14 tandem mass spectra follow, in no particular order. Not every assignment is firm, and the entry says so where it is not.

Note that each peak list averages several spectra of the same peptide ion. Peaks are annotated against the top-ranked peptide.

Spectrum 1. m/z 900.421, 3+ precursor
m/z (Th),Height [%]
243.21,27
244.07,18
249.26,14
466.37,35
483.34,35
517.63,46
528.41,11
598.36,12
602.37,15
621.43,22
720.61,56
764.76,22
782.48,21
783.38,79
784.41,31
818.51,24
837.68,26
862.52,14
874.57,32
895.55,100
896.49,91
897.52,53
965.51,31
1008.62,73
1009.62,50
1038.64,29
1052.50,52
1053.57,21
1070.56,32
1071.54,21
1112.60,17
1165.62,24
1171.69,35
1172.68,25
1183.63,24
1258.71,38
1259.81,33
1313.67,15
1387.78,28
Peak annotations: y4 466.37 | y8 895.55 | y9 1008.62 | y10 1171.69 | y11 1258.71 | y12 1387.78 | b6 783.38 | b9 1070.56 | b10 1183.63 | b13++ 764.76 | b5-H2O 602.37 | b8-H2O 965.51 | b9-H2O 1052.50 | b10-H2O 1165.62 | b14-H2O++ 837.68 | b6 iso1 784.41 | y9 iso1 1009.62 | b9-H2O iso1 1053.57 | b9 iso1 1071.54 | y10 iso1 1172.68 | y11 iso1 1259.81
Suggested sequence: HHESEYLSSLEESYLNLSDATFK
Est. probability: 90%
Calculated monoisotopic mass: 2698.2399 Da
Backbone bonds with an ion: 9 of 22

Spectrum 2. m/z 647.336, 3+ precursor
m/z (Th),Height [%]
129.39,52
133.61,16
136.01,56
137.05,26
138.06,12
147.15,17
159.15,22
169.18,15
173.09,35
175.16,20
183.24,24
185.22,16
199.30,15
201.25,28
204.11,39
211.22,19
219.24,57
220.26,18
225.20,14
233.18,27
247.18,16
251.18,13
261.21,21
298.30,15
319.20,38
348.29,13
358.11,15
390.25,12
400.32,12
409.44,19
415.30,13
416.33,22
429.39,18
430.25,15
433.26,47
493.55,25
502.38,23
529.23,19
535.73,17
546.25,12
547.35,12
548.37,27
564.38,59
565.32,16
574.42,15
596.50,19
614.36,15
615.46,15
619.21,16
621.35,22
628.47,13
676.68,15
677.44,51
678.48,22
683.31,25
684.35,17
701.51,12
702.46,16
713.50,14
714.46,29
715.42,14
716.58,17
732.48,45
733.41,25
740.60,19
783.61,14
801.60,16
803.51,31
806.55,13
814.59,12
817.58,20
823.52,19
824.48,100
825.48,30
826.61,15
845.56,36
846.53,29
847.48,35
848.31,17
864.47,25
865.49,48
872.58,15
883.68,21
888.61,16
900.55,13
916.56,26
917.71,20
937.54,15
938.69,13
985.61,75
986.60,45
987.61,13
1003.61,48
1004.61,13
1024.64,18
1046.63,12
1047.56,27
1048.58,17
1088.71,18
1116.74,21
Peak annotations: y1 147.15 | y2 204.11 | y3 319.20 | y4 433.26 | y5 564.38 | y6 677.44 | y7 824.48 | y8 937.54 | y9 1024.64 | b6 732.48 | b7 845.56 | b8 916.56 | b9 1003.61 | b9++ 502.38 | b10 1116.74 | b6-H2O 714.46 | b9-H2O 985.61 | a7 817.58 | b3-H2O or y4-H2O 415.30 | b3-NH3 or y4-NH3 416.33 | b4 or y10++ 548.37 | Y immonium 136.01 | y5 iso1 565.32 | y6 iso1 678.48 | b6 iso1 733.41 | y7 iso1 825.48 | b9-H2O iso1 986.60 | b9 iso1 1004.61
Suggested sequence: IYRDPSLASIFLMNN(+0.98)GK
Est. probability: 99%
Calculated monoisotopic mass: 1938.9873 Da
Backbone bonds with an ion: 11 of 16

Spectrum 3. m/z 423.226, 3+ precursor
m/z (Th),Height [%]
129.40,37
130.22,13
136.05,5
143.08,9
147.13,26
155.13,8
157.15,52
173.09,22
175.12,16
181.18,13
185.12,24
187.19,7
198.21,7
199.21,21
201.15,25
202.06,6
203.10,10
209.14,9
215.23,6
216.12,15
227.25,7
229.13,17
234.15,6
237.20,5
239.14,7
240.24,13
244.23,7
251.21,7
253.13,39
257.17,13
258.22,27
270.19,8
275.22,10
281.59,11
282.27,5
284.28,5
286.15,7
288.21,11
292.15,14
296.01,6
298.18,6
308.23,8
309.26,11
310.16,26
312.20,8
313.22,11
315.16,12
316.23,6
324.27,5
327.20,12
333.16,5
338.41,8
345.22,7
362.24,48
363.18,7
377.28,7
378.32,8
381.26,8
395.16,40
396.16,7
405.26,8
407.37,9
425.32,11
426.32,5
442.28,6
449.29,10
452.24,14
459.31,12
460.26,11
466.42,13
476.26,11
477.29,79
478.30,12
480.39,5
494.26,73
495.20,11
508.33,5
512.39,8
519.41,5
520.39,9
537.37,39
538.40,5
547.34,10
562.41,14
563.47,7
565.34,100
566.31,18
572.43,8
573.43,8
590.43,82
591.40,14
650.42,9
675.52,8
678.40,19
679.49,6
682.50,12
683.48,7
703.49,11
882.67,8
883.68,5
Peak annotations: y1 147.13 | y2 275.22 | y3 362.24 | y4 477.29 | y5 590.43 | y6 703.49 | y10++ 508.33 | b2 253.13 | b3 310.16 | b5 494.26 | b6 565.34 | b7 678.40 | y2-H2O 257.17 | y2-NH3 258.22 | y3-NH3 345.22 | b3-H2O 292.15 | b4-H2O 405.26 | b5-H2O 476.26 | b6-H2O 547.34 | y3 iso1 363.18 | y4 iso1 478.30 | b5 iso1 495.20 | b6 iso1 566.31 | y5 iso1 591.40 | b7 iso1 679.49
Suggested sequence: HDGIAAIIDSQK
Est. probability: 99%
Calculated monoisotopic mass: 1266.6568 Da
Backbone bonds with an ion: 9 of 11

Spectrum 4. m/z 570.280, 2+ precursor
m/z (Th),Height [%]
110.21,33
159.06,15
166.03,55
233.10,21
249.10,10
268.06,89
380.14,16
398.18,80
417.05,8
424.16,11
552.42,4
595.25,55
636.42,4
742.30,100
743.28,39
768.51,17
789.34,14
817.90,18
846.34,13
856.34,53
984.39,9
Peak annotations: y5 595.25 | y6 742.30 | b3 398.18 | b3-H2O 380.14 | H immonium 110.21 | y6 iso1 743.28
Suggested sequence: FHIFFEDGK
Est. probability: 90%
Calculated monoisotopic mass: 1138.5447 Da
Backbone bonds with an ion: 2 of 8

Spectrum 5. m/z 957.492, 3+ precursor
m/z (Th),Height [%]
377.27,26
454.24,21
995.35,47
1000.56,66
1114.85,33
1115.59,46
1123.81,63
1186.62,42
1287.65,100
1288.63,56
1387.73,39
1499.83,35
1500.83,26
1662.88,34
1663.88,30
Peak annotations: y3 377.27 | y9 1000.56 | y10 1115.59 | y11 1186.62 | y12 1287.65 | y14 1499.83 | y15 1662.88 | y19++ 995.35 | y21++ 1123.81 | y21-H2O++ 1114.85 | y12 iso1 1288.63 | y14 iso1 1500.83 | y15 iso1 1663.88
Suggested sequence: IILDAVEQVGGIYLVTADHGNAEDMVK
Est. probability: 45%
Lower-ranked matches: IILNAVEQVGGIYLVTADHGN(+0.98)AEDMVK (25%); IILNAVEQ(+0.98)VGGIYLVTADHGNAEDMVK (10%); IILN(+0.98)AVEQVGGIYLVTADHGNAEDMVK (5%)

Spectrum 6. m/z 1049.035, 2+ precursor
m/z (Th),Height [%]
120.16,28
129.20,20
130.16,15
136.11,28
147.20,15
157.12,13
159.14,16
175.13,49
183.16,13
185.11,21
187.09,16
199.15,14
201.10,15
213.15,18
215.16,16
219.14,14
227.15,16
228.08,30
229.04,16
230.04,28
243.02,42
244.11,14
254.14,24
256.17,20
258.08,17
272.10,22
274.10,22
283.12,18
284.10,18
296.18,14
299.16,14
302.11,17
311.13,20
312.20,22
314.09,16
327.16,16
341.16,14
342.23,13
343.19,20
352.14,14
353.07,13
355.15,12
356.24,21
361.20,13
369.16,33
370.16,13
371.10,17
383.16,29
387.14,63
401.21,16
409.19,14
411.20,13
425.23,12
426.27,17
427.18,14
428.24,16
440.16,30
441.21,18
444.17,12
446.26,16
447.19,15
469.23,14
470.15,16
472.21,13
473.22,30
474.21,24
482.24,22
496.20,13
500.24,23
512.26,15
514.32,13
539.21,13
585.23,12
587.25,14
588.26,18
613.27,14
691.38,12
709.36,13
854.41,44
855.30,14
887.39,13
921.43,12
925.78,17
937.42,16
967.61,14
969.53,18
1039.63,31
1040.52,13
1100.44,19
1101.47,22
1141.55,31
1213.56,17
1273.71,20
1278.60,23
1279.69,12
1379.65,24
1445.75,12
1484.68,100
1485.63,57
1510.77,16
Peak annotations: y1 175.13 | y2 272.10 | y3 369.16 | y4 482.24 | y5 613.27 | y8 854.41 | y9 969.53 | y11 1141.55 | y12 1278.60 | y13 1379.65 | y14 1510.77 | b4 361.20 | b5 474.21 | b6 587.25 | b15 1484.68 | y2-H2O 254.14 | y3-NH3 352.14 | y6-NH3 709.36 | b4-H2O 343.19 | a2 219.14 | a5 446.26 | precursor-H2O++ 1039.63 | y8 iso1 855.30 | y12 iso1 1279.69 | b15 iso1 1485.63
Suggested sequence: FVGGIIMTHGDDAGLMLPPR
Est. probability: 99%
Calculated monoisotopic mass: 2096.0547 Da
Backbone bonds with an ion: 13 of 19

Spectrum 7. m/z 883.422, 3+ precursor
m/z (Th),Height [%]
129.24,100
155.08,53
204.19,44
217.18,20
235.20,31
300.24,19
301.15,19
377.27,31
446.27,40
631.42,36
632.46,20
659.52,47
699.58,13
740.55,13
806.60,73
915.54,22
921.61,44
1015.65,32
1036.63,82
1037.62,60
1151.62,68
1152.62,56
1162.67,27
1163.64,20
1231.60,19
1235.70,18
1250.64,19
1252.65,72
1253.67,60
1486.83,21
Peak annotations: y2 204.19 | y7 659.52 | y8 806.60 | y9 921.61 | y10 1036.63 | y11 1151.62 | y12 1252.65 | y14 1486.83 | b2 155.08 | b4 446.27 | b6 631.42 | b10 1015.65 | b11 1162.67 | y1-H2O 129.24 | y12-NH3 1235.70 | b3-H2O 300.24 | b12-H2O 1231.60 | b14-H2O++ 740.55 | b6 iso1 632.46 | y10 iso1 1037.62 | y11 iso1 1152.62 | b11 iso1 1163.64 | y12 iso1 1253.67
Suggested sequence: GPYQGKPDATFSFTDN(+0.98)DFLGIATGK
Est. probability: 99%
Calculated monoisotopic mass: 2647.2442 Da
Backbone bonds with an ion: 12 of 24

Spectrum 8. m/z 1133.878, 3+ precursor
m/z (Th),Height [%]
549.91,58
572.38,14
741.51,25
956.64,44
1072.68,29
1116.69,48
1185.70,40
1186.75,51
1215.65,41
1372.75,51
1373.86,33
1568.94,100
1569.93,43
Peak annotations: y9 956.64 | y11 1186.75 | y12 1372.75 | y14 1568.94 | b10 1116.69 | b11 1215.65 | y12 iso1 1373.86 | y14 iso1 1569.93
Suggested sequence: FRPSSSHDTTVTTTNAGAPVWN(+0.98)DNEALTVGPR
Est. probability: 35%
Lower-ranked matches: FRPSSSHDTTVTTTNAGAPVWNDN(+0.98)EALTVGPR (20%)
The fragments leave the site open.

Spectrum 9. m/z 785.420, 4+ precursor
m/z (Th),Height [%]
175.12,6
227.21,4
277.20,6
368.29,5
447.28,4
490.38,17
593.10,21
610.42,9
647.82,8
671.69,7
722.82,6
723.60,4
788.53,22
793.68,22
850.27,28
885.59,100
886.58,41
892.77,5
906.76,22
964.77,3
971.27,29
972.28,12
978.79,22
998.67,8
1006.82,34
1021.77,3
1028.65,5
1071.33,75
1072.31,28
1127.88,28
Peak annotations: y1 175.12 | y4 490.38 | y7 788.53 | y8 885.59 | y9 998.67 | b14++ 793.68 | b15++ 850.27 | b16++ 906.76 | b17++ 971.27 | b17+++ 647.82 | b18++ 1006.82 | b18+++ 671.69 | b19++ 1071.33 | b20++ 1127.88 | y8 iso1 886.58
Suggested sequence: GKPGYEHLNEPLHILIEAELPANIVDTR
Est. probability: 90%
Calculated monoisotopic mass: 3137.6509 Da
Backbone bonds with an ion: 10 of 27

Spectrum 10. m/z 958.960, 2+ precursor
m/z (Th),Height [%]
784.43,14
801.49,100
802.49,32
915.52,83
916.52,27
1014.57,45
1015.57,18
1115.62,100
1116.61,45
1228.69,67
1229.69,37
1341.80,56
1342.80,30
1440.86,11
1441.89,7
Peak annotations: y8 801.49 | y9 915.52 | y10 1014.57 | y11 1115.62 | y12 1228.69 | y13 1341.80 | y14 1440.86 | b8-H2O or y8-NH3 784.43 | y9 iso1 916.52 | y10 iso1 1015.57 | y12 iso1 1229.69 | y13 iso1 1342.80 | y14 iso1 1441.89
Suggested sequence: GC(+57.02)DGSVLLTVNPGGGQTER
Est. probability: 90%
Calculated monoisotopic mass: 1915.9058 Da
Backbone bonds with an ion: 7 of 18
Source protein: Peroxidase 1 (PER1, A5H8G4)
Location: 81-99

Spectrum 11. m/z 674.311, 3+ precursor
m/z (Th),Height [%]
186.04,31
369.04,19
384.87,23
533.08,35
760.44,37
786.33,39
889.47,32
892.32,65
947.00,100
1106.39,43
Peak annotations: y4 533.08 | y7 892.32 | y9 1106.39 | y13++ 760.44 | y15++ 889.47 | y16++ 947.00 | b7 786.33 | b7-H2O++ 384.87
Suggested sequence: KDEEGKVEDVDDEKEEK
Est. probability: 90%
Calculated monoisotopic mass: 2019.9120 Da
Backbone bonds with an ion: 7 of 16

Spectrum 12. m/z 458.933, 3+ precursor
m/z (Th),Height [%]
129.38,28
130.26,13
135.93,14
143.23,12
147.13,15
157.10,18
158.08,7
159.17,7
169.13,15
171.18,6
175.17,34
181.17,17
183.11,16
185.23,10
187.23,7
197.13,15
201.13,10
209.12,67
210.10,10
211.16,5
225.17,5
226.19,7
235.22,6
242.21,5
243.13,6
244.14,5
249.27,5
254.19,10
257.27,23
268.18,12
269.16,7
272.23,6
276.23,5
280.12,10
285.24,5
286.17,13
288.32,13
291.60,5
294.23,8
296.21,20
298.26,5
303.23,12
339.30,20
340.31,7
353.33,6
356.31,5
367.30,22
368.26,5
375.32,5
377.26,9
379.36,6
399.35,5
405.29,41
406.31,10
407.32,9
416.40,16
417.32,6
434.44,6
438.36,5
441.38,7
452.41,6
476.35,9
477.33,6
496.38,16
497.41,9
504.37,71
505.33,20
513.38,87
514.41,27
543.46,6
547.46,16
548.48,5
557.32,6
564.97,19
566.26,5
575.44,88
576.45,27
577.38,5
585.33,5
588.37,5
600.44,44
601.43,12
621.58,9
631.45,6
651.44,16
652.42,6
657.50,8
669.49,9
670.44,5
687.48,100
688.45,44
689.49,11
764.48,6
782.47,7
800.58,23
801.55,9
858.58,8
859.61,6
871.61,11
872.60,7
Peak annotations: y1 175.17 | y2 303.23 | y3 416.40 | y4 513.38 | y4++ 257.27 | y5 600.44 | y6 687.48 | y7 800.58 | y8 871.61 | b2 209.12 | b4 405.29 | b5 504.37 | b6 575.44 | b6++ 288.32 | y2-H2O 285.24 | y2-NH3 286.17 | y3-NH3 399.35 | y4-NH3 496.38 | a2 181.17 | a4 377.26 | a5 476.35 | b4 iso1 406.31 | b5 iso1 505.33 | y4 iso1 514.41 | b6 iso1 576.45 | y5 iso1 601.43 | y7 iso1 801.55 | y8 iso1 872.60
Suggested sequence: HAPVVALSSPLQR
Est. probability: 99%
Calculated monoisotopic mass: 1373.7779 Da
Backbone bonds with an ion: 10 of 12

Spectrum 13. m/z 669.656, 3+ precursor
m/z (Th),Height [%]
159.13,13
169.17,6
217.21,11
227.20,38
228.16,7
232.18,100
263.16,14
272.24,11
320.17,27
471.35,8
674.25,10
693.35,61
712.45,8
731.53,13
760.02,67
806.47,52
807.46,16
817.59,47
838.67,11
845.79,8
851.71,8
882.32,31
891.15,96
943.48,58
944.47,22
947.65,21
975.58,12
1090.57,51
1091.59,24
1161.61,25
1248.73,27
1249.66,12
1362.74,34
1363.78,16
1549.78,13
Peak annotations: y2 232.18 | y5 693.35 | y6 806.47 | y7 943.48 | y8 1090.57 | y9 1161.61 | y10 1248.73 | y11 1362.74 | y12++ 731.53 | y13++ 760.02 | y14++ 817.59 | y15++ 891.15 | y16++ 947.65 | b2 227.20 | b4-H2O 471.35 | W immonium 159.13 | y6 iso1 807.46 | y7 iso1 944.47 | y8 iso1 1091.59 | y10 iso1 1249.66 | y11 iso1 1363.78
Suggested sequence: IIFDGVNSAFHLWC(+57.02)N(+0.98)GR
Est. probability: 99%
Calculated monoisotopic mass: 2005.9469 Da
Backbone bonds with an ion: 13 of 16

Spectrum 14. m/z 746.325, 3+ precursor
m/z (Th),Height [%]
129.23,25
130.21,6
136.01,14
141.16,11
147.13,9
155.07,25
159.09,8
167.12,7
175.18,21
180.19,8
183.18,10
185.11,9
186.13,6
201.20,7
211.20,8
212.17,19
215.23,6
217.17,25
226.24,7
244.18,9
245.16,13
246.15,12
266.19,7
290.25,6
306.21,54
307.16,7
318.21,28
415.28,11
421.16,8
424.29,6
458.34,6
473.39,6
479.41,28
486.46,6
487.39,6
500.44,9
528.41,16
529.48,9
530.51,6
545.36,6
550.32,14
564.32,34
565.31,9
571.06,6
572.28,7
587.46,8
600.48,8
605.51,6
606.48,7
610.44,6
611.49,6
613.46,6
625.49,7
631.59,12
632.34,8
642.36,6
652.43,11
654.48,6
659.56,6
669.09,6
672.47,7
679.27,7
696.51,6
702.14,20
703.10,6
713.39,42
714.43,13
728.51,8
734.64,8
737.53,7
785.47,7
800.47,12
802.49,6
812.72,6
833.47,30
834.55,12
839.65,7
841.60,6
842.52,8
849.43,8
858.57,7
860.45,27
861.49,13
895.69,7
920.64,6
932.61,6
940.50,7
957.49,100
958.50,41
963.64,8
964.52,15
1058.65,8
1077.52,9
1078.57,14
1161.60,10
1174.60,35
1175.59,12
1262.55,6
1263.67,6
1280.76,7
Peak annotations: y1 175.18 | y2 306.21 | y3 421.16 | y3++ 211.20 | y4 550.32 | y5 713.39 | y6 860.45 | y7 957.49 | y7++ 479.41 | y8 1058.65 | y14++ 895.69 | b2 159.09 | b7 672.47 | b8 800.47 | b9 963.64 | b10 1078.57 | b12 1280.76 | y6-H2O 842.52 | y7-NH3 940.50 | b2-H2O 141.16 | b3-H2O 212.17 | b11-H2O 1161.60 | Y immonium 136.01 | y5 iso1 714.43 | y6 iso1 861.49 | y7 iso1 958.50
Suggested sequence: GTAFASHQYDTTPFYEDMR
Est. probability: 99%
Calculated monoisotopic mass: 2235.9531 Da
Backbone bonds with an ion: 14 of 18

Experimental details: The biological material was derived from Zea mays. How were the ions fragmented? By HCD. Low-resolution MS/MS; allow 0.5 m/z on fragment masses.